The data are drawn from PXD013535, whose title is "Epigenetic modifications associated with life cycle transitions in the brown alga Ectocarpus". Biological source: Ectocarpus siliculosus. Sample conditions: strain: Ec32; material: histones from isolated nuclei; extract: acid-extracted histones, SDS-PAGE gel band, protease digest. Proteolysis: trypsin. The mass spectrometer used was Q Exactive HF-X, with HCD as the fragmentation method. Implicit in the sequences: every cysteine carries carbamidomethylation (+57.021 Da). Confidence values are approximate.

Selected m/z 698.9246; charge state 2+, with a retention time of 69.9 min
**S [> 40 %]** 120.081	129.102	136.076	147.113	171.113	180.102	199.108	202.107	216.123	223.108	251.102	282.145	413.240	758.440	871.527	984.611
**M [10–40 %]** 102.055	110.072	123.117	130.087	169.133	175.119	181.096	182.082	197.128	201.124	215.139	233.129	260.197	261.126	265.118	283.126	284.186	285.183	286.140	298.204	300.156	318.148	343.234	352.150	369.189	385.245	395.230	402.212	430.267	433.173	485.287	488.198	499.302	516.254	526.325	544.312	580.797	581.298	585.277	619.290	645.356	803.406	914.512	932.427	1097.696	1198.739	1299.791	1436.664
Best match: PTTLILLTNSPVK
Confidence: very strong
Modifications: none
Elemental formula: C64H113N15O19
Precursor error: +0.7 ppm
Bonds covered: 11 of 12
Protein's organism: Ectocarpus siliculosus
Precursor neutral mass: 1395.835 Da
Ion assignments:
* 871.527 = y8
* 171.113 = a2
* 199.108 = b2
* 129.102 = y1-H2O
* 282.145 = b3-H2O
* 413.240 = b4
* 984.611 = y9
* 758.440 = y7
* 147.113 = y1
* 645.356 = y6
* 300.156 = b3
* 526.325 = b5
* 1198.739 = y11
* 181.096 = b2-H2O
* 343.234 = y3
* 395.230 = b4-H2O
* 385.245 = a4
* 1097.696 = y10
* 130.087 = y1-NH3
* 1299.791 = y12
* 430.267 = y4
* 544.312 = y5